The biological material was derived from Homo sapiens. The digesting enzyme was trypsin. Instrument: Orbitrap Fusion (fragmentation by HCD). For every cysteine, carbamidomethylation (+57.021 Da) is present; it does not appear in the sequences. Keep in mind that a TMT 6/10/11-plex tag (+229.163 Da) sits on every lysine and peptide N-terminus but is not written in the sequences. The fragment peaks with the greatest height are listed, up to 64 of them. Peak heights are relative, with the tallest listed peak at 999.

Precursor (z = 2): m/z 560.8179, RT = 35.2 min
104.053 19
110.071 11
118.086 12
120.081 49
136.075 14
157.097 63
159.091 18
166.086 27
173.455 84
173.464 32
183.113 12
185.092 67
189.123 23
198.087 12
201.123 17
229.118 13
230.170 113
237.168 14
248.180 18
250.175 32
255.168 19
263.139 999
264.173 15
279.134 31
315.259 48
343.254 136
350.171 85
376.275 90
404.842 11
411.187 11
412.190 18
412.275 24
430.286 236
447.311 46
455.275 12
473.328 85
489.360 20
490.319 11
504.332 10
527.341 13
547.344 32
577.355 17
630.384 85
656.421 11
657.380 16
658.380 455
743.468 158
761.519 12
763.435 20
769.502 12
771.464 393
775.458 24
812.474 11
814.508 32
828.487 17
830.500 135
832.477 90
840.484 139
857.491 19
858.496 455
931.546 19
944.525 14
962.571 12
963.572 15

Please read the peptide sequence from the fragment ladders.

In neutral form, the 2+ precursor at m/z 560.8179 has a mass of 1119.621 Da.

y ladder, read from the C-terminal end, beginning with water plus a proton (19.018):
y1 166.086: +147.068 = F
y2 263.139: +97.053 = P
y3 350.171: +87.032 = S
MH+ - last y ion: 770.46 = a stretch that the mass alone does not identify

The b-ion series, read from the N-terminus, with a start of 1.007 (one proton):
b1 343.254: +342.247 = L/I with the terminal +229.16
b2 430.286: +87.032 = S
b3 527.341: +97.055 = P
b4 658.380: +131.039 = M
b5 771.464: +113.084 = L/I
b6 858.496: +87.032 = S
Whole peptide (MH+, less water) minus the last b ion: 244.12 = perhaps F + P, or L/I + M (order unknown)

Match: ISPMLSPF, calculated mass 1119.620 Da. Telling L from I takes more than these masses.

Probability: 99%
Ion assignments: 263.139 y2, 658.380 b4, 858.496 b6, 771.464 b5, 430.286 b2, 743.468 a5, 840.484 b6-H2O, 343.254 b1, 830.500 a6, 230.170 cleaved tag, 630.384 a4, 350.171 y3, 185.092 internal SP, 157.097 internal SP-CO, 120.081 Imm-F, 315.259 a1, 166.086 y1, 412.275 b2-H2O, 104.053 Imm-M, 201.123 internal LS, 527.341 b3, 183.113 internal LS-H2O